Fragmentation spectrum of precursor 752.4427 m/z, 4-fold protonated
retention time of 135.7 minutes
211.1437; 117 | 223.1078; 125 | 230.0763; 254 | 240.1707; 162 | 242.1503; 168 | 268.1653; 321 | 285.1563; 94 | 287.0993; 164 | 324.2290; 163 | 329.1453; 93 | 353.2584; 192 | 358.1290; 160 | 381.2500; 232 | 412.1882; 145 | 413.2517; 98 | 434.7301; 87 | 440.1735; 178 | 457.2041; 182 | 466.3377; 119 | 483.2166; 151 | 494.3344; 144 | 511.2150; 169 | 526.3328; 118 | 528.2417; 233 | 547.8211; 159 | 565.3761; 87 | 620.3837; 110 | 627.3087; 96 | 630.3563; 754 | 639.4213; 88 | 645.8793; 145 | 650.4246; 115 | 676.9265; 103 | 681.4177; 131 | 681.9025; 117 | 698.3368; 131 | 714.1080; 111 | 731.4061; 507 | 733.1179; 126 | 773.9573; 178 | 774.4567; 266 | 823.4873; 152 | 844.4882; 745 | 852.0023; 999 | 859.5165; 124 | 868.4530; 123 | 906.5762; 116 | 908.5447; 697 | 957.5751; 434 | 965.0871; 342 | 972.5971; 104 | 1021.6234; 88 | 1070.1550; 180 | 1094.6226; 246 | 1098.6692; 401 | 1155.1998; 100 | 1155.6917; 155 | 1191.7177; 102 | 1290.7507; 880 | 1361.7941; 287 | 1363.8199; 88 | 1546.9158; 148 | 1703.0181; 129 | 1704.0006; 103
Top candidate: no confident match
Precursor neutral mass: 3005.742 Da

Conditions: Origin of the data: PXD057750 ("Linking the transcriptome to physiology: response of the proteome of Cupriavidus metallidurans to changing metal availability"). Organism of origin: Cupriavidus metallidurans CH34. Conditions of this sample: medium: Tris-buffered mineral salt medium with sodium gluconate. Proteins were cut into peptides with trypsin. The peptide ions were fragmented by HCD; the mass spectrometer was Orbitrap Exploris 480.